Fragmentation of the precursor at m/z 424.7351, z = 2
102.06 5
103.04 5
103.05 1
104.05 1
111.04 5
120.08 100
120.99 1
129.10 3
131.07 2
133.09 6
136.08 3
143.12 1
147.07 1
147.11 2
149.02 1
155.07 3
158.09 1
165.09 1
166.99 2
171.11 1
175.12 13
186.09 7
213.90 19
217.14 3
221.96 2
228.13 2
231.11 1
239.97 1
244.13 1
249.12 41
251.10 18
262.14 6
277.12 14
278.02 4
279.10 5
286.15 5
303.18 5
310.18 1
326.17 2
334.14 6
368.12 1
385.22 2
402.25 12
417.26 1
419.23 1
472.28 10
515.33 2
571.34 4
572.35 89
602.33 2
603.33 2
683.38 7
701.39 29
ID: FEGLVQR, 0.99
Elemental formula: C38H61N11O11; Calculated monoisotopic mass: 847.4552 Da; Precursor error: +0.5 ppm; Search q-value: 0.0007; Protein: Ssl0352 protein (ssl0352, P74795); Residues: 20-26; Protein's organism: Synechocystis sp.; Observed mass: 847.456 Da
Peak assignments: 102.06 [imm. E]; 120.08 [imm. F]; 143.12 [int GL-CO]; 158.09 [y(1)-NH3]; 171.11 [int GL]; 175.12 [y(1)]; 228.13 [int VQ]; 249.12 [a(2)]; 277.12 [b(2)]; 286.15 [y(2)-NH3]; 303.18 [y(2)]; 334.14 [b(3)]; 385.22 [y(3)-NH3]; 402.25 [y(3)]; 515.33 [y(4)]; 572.35 [y(5)]; 683.38 [y(6)-H2O]; 701.39 [y(6)]

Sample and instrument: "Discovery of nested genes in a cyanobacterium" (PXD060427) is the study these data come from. Taxon: Synechocystis sp. PCC 6803. Recorded for this sample: strain: PCC 6803 wild type; material: cells; genotype: wild type carrying rhamnose-inducible FLAG-tagged protein plasmid; medium: CD medium, high-density cultivation; time: 24 h after rhamnose induction; extract: anti-FLAG co-immunoprecipitation eluate. Proteins were digested with trypsin. Mass spectrometer: Q Exactive HF. Where isotope peaks gave a fragment's charge, it was converted to its singly charged m/z.